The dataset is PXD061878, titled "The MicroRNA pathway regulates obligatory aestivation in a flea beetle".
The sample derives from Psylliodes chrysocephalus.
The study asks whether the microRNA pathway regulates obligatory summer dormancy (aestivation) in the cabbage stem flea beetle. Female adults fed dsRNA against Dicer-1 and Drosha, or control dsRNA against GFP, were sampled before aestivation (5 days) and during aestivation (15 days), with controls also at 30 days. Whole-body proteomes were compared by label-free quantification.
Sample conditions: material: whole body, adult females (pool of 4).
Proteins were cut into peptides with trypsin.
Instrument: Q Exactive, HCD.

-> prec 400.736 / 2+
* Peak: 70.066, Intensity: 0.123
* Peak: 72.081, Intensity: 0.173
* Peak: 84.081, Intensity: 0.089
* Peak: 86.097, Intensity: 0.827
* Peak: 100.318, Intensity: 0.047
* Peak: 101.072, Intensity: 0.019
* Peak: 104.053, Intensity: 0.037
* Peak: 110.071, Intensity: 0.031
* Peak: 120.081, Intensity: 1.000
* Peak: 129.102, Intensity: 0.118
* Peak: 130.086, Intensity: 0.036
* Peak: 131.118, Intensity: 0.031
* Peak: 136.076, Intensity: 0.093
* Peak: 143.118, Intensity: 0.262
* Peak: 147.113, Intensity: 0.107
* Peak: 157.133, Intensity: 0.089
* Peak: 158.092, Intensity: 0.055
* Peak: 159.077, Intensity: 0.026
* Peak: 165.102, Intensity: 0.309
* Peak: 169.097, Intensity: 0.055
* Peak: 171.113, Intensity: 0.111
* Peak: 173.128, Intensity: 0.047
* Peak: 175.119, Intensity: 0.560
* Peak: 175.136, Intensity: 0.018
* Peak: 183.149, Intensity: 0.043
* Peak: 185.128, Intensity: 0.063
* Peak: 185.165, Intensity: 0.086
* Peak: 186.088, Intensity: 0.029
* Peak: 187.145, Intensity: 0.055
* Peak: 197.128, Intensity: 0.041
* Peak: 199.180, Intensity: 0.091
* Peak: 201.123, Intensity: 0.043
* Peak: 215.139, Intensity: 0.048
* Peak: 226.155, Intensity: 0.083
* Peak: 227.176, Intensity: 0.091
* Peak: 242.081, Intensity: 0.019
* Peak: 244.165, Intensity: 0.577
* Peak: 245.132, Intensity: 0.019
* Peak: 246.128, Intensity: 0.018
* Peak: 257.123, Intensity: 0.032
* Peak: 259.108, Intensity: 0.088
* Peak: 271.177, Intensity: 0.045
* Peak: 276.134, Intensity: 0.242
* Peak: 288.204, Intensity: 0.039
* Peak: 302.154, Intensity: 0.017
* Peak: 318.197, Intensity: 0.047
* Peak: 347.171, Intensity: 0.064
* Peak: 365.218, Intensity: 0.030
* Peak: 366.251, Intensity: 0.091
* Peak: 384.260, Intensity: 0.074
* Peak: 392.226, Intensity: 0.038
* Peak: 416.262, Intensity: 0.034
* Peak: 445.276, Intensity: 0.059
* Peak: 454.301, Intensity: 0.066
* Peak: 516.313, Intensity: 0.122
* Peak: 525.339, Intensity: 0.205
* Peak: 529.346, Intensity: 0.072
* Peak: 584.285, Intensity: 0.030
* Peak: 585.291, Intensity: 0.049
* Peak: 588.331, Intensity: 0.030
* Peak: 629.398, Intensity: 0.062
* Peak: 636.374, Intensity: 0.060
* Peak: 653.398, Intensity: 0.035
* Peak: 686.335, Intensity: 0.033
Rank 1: FQAPIPK [confident, 99%]
Calculated mass: 799.4592 Da
Share of listed intensity explained: 53%
Source protein: Carboxylic ester hydrolase (PSYICH_LOCUS15023, A0A9P0DEQ0)
Species: Psylliodes chrysocephalus
Peaks accounted for:
* Peak: 70.066, Intensity: 0.123 (imm(P))
* Peak: 72.081, Intensity: 0.173 (?)
* Peak: 84.081, Intensity: 0.089 (imm(K-NH3))
* Peak: 86.097, Intensity: 0.827 (imm(L/I))
* Peak: 100.318, Intensity: 0.047 (?)
* Peak: 101.072, Intensity: 0.019 (imm(Q))
* Peak: 104.053, Intensity: 0.037 (?)
* Peak: 110.071, Intensity: 0.031 (?)
* Peak: 120.081, Intensity: 1.000 (imm(F))
* Peak: 129.102, Intensity: 0.118 (y1-H2O)
* Peak: 130.086, Intensity: 0.036 (y1-NH3)
* Peak: 131.118, Intensity: 0.031 (?)
* Peak: 136.076, Intensity: 0.093 (?)
* Peak: 143.118, Intensity: 0.262 (?)
* Peak: 147.113, Intensity: 0.107 (y1)
* Peak: 157.133, Intensity: 0.089 (?)
* Peak: 158.092, Intensity: 0.055 (?)
* Peak: 159.077, Intensity: 0.026 (?)
* Peak: 165.102, Intensity: 0.309 (?)
* Peak: 169.097, Intensity: 0.055 (internal-AP)
* Peak: 171.113, Intensity: 0.111 (?)
* Peak: 173.128, Intensity: 0.047 (?)
* Peak: 175.119, Intensity: 0.560 (?)
* Peak: 175.136, Intensity: 0.018 (?)
* Peak: 183.149, Intensity: 0.043 (?)
* Peak: 185.128, Intensity: 0.063 (?)
* Peak: 185.165, Intensity: 0.086 (?)
* Peak: 186.088, Intensity: 0.029 (?)
* Peak: 187.145, Intensity: 0.055 (?)
* Peak: 197.128, Intensity: 0.041 (?)
* Peak: 199.180, Intensity: 0.091 (?)
* Peak: 201.123, Intensity: 0.043 (?)
* Peak: 215.139, Intensity: 0.048 (?)
* Peak: 226.155, Intensity: 0.083 (y2-H2O)
* Peak: 227.176, Intensity: 0.091 (?)
* Peak: 242.081, Intensity: 0.019 (?)
* Peak: 244.165, Intensity: 0.577 (y2)
* Peak: 245.132, Intensity: 0.019 (?)
* Peak: 246.128, Intensity: 0.018 (?)
* Peak: 257.123, Intensity: 0.032 (?)
* Peak: 259.108, Intensity: 0.088 (b2-NH3)
* Peak: 271.177, Intensity: 0.045 (?)
* Peak: 276.134, Intensity: 0.242 (b2)
* Peak: 288.204, Intensity: 0.039 (?)
* Peak: 302.154, Intensity: 0.017 (?)
* Peak: 318.197, Intensity: 0.047 (?)
* Peak: 347.171, Intensity: 0.064 (b3)
* Peak: 365.218, Intensity: 0.030 (?)
* Peak: 366.251, Intensity: 0.091 (?)
* Peak: 384.260, Intensity: 0.074 (?)
* Peak: 392.226, Intensity: 0.038 (precursor-NH3++)
* Peak: 416.262, Intensity: 0.034 (?)
* Peak: 445.276, Intensity: 0.059 (?)
* Peak: 454.301, Intensity: 0.066 (y4)
* Peak: 516.313, Intensity: 0.122 (?)
* Peak: 525.339, Intensity: 0.205 (y5)
* Peak: 529.346, Intensity: 0.072 (?)
* Peak: 584.285, Intensity: 0.030 (?)
* Peak: 585.291, Intensity: 0.049 (?)
* Peak: 588.331, Intensity: 0.030 (?)
* Peak: 629.398, Intensity: 0.062 (?)
* Peak: 636.374, Intensity: 0.060 (y6-NH3)
* Peak: 653.398, Intensity: 0.035 (y6)
* Peak: 686.335, Intensity: 0.033 (?)